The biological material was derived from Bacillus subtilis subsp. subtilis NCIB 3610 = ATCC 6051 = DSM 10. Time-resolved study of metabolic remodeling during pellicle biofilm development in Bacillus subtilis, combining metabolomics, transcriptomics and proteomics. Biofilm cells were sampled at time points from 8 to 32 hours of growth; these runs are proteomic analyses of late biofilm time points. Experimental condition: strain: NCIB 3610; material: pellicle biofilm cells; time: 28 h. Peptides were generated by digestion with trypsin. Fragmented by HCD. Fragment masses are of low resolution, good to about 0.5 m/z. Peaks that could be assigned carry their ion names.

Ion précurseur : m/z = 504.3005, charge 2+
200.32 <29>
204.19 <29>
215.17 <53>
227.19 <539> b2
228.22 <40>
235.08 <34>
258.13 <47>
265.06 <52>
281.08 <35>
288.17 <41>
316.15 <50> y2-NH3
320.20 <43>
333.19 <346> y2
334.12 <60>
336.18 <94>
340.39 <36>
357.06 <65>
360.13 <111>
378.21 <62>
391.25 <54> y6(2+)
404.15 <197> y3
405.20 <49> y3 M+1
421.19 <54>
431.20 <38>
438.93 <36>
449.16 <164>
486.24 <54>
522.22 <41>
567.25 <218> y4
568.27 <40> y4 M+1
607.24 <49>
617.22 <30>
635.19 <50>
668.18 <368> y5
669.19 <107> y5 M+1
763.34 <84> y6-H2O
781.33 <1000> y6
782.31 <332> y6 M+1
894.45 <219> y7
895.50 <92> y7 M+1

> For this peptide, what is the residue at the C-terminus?
That is lysine (K).

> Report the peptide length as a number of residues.
Length: 8 residues.

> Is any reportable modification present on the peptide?
No.

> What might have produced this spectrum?
  LLLTYAWK (confident)

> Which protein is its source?
Polyketide synthase PksN (pksN, O31782), residues 2667 to 2674.

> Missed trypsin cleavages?
It has none.

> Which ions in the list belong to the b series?
b2.